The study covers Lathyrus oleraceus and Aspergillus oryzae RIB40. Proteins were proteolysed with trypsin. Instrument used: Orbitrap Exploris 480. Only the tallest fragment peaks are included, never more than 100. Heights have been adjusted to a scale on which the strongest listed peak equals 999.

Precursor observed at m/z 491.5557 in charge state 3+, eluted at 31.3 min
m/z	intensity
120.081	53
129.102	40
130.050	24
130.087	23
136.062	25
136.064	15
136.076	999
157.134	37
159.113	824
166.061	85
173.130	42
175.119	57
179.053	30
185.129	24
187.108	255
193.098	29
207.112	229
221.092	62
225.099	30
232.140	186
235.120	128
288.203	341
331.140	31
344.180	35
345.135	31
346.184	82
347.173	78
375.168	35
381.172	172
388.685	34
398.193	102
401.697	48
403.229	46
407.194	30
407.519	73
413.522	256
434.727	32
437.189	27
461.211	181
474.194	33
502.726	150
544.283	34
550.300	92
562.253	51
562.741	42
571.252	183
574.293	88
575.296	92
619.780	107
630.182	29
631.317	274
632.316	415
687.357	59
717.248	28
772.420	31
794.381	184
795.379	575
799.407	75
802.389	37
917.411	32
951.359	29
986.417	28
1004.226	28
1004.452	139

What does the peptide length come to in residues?
Residues: 12.

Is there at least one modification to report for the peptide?
The answer is no.

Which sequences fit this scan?
1. YAPHSDDHFDLR	0.99

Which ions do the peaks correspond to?
136.08 -> Imm-Y, 288.20 -> y2+, 413.52 -> y10+++, 207.11 -> a2+, 571.25 -> y9++, 381.17 -> y9+++, 502.73 -> y8++, 1004.45 -> y8+, 619.78 -> y10++, 550.30 -> y4+, 687.36 -> y5+, 175.12 -> y1+, 120.08 -> Imm-F, 562.25 -> y9-H2O++, 401.70 -> y6++, 403.23 -> y3+, 562.74 -> y9-NH3++, 802.39 -> y6+, 344.18 -> y5++, 917.41 -> y7+, 986.42 -> y8-H2O+